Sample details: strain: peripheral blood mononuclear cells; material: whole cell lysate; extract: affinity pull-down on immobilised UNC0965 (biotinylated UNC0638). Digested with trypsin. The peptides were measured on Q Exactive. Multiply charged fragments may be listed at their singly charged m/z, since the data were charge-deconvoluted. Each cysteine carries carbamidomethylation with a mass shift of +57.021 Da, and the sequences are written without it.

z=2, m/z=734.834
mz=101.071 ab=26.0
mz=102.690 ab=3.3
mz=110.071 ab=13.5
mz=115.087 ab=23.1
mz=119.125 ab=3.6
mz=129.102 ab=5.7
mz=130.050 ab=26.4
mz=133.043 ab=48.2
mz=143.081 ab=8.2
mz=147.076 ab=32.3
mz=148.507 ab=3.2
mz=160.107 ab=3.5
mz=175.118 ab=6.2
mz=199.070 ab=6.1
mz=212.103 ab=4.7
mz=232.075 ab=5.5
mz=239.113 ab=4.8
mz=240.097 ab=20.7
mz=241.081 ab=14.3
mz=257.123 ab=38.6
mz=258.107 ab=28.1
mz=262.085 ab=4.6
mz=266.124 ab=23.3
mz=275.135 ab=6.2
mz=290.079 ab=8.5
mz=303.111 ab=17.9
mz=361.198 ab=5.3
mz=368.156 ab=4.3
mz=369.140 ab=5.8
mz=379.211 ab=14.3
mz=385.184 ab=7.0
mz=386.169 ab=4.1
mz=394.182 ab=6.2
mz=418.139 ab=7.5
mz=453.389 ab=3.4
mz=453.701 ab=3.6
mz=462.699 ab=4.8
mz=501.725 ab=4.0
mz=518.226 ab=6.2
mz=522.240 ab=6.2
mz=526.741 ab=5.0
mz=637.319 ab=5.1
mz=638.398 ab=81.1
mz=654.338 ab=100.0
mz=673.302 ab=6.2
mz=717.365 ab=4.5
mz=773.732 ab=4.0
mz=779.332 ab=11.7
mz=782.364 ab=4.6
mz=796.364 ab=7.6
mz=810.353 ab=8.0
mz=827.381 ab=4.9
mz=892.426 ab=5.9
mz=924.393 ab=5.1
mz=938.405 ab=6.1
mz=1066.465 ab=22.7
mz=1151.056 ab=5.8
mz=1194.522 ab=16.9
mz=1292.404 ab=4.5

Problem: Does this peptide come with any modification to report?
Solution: Modifications to report: none.

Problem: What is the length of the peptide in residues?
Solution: Number of residues: 12.

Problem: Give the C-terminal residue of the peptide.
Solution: Glutamine (Q).

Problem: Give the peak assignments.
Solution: {"y1 +Q": 147.076, "y2 +Q": 275.135, "y6": 796.364, "b2 +AA": 143.081, "b3 +C": 303.111, "b6 +EQL": 673.302, "b7 +H": 810.353, "b8 +Q": 938.405, "b9 +Q": 1066.465, "b10 +Q": 1194.522, "y1-NH3": 130.050, "y2-H2O": 257.123, "y2-NH3": 258.107, "y3-H2O": 385.184, "y3-NH3": 386.169, "y6-NH3": 779.332, "y7-NH3": 892.426, "a2": 115.087, "int. HQQ": 394.182, "int. CEQ": 418.139, "int. HQQQ": 522.240, "imm(Q)": 101.071, "imm(H)": 110.071, "imm(C(cam))": 133.043}

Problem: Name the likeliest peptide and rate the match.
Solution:
1. AACEQLHQQQQQ [99%]

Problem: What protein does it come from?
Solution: Transcriptional activator protein Pur-alpha (PURA, Q00577), residues 290 to 301.

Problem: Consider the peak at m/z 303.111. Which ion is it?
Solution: m/z 303.111 corresponds to b3, i.e. the first 3 residues (AAC), charge 1+.